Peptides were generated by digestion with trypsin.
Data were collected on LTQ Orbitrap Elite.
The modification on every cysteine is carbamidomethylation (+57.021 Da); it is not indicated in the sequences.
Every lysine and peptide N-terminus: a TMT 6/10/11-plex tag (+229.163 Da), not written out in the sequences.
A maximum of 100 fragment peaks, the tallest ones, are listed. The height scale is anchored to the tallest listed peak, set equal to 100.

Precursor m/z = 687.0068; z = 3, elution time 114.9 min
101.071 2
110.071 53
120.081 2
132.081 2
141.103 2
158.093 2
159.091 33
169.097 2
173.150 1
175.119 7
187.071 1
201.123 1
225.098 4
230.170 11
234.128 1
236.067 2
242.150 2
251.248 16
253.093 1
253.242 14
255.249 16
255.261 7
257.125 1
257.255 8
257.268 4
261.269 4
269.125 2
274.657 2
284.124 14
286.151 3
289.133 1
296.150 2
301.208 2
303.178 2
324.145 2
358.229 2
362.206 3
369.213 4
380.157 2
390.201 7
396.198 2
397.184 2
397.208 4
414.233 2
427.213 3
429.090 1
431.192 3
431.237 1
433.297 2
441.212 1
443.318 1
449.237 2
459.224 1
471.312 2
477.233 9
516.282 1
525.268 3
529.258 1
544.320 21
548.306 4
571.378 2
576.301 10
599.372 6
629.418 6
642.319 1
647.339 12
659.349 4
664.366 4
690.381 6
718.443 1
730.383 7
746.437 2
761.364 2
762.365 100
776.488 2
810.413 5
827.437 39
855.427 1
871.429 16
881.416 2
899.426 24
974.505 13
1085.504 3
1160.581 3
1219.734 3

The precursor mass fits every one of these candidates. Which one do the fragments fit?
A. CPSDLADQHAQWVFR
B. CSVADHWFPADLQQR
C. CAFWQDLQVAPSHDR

CSVADHWFPADLQQR, listed as B. Matching b and y ions: 2 for A, 16 for B and 3 for C.

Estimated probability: 99%
Fragment annotation:
mz,ion
175.119,y1
303.178,y2
431.237,y3
544.320,y4
659.349,y5
730.383,y6
827.437,y7
974.505,y8
1160.581,y9
390.201,b1
477.233,b2
576.301,b3
647.339,b4
762.365,b5
899.426,b6
1085.504,b7
158.093,y1-NH3
286.151,y2-NH3
642.319,y5-NH3
810.413,y7-NH3
459.224,b2-H2O
881.416,b6-H2O
441.212,b6-H2O++
362.206,a1
449.237,a2
548.306,a3
871.429,a6
141.103,PA-CO internal
169.097,PA internal
187.071,AD internal
225.098,DH-CO internal
242.150,LQ internal
253.093,DH internal
257.125,QQ internal
284.124,PAD internal
296.150,HW-CO internal
324.145,HW internal
397.208,PADL internal
431.192,FPAD internal
525.268,PADLQ internal
101.071,imm(Q)
110.071,imm(H)
120.081,imm(F)
159.091,imm(W)
230.170,whole tag